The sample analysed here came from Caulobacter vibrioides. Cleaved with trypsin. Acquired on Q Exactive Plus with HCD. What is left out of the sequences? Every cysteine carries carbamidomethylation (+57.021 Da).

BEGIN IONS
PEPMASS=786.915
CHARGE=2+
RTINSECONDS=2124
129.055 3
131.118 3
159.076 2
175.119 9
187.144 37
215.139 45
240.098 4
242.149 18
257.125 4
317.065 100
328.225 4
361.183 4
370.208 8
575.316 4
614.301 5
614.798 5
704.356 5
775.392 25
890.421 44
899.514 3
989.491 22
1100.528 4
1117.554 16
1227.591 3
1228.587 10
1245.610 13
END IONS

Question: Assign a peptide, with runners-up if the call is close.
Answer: TIIQQVN[Deamidated]AELTGER
Probability: 0.99
Competing matches: none

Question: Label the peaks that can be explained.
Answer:
175.119	y1
361.183	y3
575.316	y5
704.356	y6
775.392	y7
890.421	y8
989.491	y9
1117.554	y10
1245.610	y11
215.139	b2
328.225	b3
1100.528	y10-NH3
1227.591	y11-H2O
1228.587	y11-NH3
614.301	y11-H2O++
614.798	y11-NH3++
187.144	a2
159.076	int(TG)
242.149	int(IQ)
257.125	int(QQ)
370.208	int(IQQ)

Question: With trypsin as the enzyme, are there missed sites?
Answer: The peptide contains none.

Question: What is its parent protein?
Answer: OmpH-like outer membrane protein (CCNA_01991, A0A0H3C992), residues 69 to 82.